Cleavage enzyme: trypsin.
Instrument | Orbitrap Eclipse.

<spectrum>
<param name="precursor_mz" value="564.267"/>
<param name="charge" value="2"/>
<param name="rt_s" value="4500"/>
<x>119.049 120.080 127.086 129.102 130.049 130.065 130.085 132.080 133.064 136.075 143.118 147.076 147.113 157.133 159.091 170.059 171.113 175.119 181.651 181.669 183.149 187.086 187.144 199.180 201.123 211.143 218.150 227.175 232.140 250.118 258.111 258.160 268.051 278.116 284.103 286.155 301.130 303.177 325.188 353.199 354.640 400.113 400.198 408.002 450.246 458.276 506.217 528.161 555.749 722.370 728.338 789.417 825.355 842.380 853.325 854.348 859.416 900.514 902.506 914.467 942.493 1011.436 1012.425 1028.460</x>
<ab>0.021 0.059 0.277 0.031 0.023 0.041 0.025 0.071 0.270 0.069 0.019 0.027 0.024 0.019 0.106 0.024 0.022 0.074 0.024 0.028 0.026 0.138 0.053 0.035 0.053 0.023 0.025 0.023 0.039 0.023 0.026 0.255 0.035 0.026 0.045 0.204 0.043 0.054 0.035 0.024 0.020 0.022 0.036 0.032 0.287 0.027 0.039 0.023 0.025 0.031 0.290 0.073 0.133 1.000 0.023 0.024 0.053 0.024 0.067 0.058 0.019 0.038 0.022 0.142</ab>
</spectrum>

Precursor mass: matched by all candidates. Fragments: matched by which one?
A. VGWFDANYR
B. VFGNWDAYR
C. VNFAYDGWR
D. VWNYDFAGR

D - VWNYDFAGR.

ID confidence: 0.99
Explained peaks: 120.080 = imm(F), 136.075 = imm(Y), 159.091 = imm(W), 175.119 = y1, 232.140 = y2, 250.118 = int. NY-CO, 258.160 = a2, 278.116 = int. NY, 286.155 = b2, 301.130 = int. WN, 303.177 = y3, 400.198 = b3, 450.246 = y4, 506.217 = y8-NH3(2+), 555.749 = parent-NH3(2+), 728.338 = y6, 825.355 = b6, 842.380 = y7, 1011.436 = y8-NH3, 1028.460 = y8